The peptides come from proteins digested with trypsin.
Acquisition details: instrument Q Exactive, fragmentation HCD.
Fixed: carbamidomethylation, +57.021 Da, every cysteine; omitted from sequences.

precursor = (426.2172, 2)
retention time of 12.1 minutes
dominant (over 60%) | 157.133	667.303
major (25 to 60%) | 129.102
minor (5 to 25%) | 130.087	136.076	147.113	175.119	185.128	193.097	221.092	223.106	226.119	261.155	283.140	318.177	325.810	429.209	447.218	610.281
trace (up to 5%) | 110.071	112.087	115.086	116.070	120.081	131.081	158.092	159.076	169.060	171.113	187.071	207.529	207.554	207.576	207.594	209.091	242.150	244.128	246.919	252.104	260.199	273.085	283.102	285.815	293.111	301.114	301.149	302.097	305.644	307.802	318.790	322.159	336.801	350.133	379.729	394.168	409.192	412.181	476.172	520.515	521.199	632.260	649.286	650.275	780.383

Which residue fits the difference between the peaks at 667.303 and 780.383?
Difference 113.080, in line with leucine or isoleucine (L/I) (residue mass 113.084).

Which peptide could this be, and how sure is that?
ALGYEGNK
ID confidence: almost certain
Could also be: none in contention

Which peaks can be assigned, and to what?
157.133 a2 | 667.303 y6 | 129.102 y1-H2O | 318.177 y3 | 185.128 b2 | 136.076 imm. Y | 193.097 internal-GY-CO | 221.092 internal-GY | 447.218 y4 | 147.113 y1 | 261.155 y2 | 429.209 y4-H2O | 130.087 y1-NH3 | 610.281 y5 | 350.133 internal-GYE | 283.102 internal-EGN-H2O | 301.149 y3-NH3 | 780.383 y7 | 650.275 y6-NH3 | 244.128 y2-NH3 | 242.150 b3 | 301.114 internal-EGN | 293.111 internal-YE | 171.113 internal-LG | 159.076 internal-EG-CO | 169.060 internal-EG-H2O | 305.644 y5++ | 187.071 internal-EG